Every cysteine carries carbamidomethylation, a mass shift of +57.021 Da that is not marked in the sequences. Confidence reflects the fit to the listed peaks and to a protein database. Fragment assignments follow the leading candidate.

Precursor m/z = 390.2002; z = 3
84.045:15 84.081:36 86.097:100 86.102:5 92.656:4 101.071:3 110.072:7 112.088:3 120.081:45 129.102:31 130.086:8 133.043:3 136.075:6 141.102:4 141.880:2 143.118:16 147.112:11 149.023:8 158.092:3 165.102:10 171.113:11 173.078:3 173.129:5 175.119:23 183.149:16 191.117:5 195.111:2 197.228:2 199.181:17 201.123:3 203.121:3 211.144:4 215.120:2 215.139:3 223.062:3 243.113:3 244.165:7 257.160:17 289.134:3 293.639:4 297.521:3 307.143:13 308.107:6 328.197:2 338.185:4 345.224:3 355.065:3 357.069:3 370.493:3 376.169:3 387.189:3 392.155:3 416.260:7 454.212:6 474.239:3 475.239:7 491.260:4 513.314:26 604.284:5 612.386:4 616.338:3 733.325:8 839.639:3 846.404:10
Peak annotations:
147.11	y1
307.14	y2
454.21	y3
474.24	b4
129.10	y1-H2O
130.09	y1-NH3
289.13	y2-H2O
243.11	b2-NH3
84.05	imm Q-NH3
84.08	imm K-NH3
86.10	imm L/I
101.07	imm Q
120.08	imm F
133.04	imm C(cam)
Possible identities: {"KMVDQLFCK": "probable, 95%"}
Chemical formula: C51H85N13O14S2
Monoisotopic mass: 1167.5780 Da
Error: +0.6 ppm
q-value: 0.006
From protein: General transcription factor II-I (GTF2I, P78347)
Protein positions: 468-476
Taxon: Homo sapiens
Observed mass: 1167.579 Da

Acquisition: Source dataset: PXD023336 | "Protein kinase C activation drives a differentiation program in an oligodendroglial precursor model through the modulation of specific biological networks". This sample is of Homo sapiens origin. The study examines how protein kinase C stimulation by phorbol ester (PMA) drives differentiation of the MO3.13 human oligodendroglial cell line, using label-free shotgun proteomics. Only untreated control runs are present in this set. Peptides were generated by digestion with trypsin. Precursors were fragmented using HCD; instrument: Q Exactive.